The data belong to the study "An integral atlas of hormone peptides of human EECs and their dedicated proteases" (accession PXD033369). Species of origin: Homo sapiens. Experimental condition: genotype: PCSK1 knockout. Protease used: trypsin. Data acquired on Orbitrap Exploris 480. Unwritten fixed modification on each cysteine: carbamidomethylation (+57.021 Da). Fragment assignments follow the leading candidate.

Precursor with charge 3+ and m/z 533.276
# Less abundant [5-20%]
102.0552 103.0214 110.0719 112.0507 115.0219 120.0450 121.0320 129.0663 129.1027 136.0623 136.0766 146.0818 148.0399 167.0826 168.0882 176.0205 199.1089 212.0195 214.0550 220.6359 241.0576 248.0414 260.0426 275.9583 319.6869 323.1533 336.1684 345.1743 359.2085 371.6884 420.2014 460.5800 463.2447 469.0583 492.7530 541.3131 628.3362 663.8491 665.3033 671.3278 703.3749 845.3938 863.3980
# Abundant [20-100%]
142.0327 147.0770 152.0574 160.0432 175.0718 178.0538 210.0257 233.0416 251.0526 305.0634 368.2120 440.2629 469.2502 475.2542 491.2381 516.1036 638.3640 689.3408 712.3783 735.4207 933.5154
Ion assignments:
| m/z | ion |
|---|---|
| 440.2629 | y(4) |
| 220.6359 | y(4) 2+ |
| 541.3131 | y(5) +T |
| 638.3640 | y(6) +P |
| 319.6869 | y(6) 2+ |
| 735.4207 | y(7) +P |
| 368.2120 | y(7) 2+ |
| 933.5154 | y(9) +PT |
| 628.3362 | y(13) 2+ |
| 663.8491 | y(14) 2+ +A |
| 712.3783 | y(15) 2+ +P |
| 475.2542 | y(15) 3+ |
| 175.0718 | b(2) +SS |
| 665.3033 | b(8) |
| 863.3980 | b(10) +PT |
| 359.2085 | y(7)-H2O 2+ |
| 703.3749 | y(15)-H2O 2+ |
| 845.3938 | b(10)-H2O |
| 147.0770 | a(2) |
| 420.2014 | internal PAGGH |
| 491.2381 | internal PAGGHA |
| 110.0719 | Imm-H |
Proposed sequence: SSPAGGHAPTPPTPAPR [99%]
Molecular formula: C69H108N22O22
Monoisotopic mass: 1596.8009 Da
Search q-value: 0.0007
Measured neutral mass: 1596.806 Da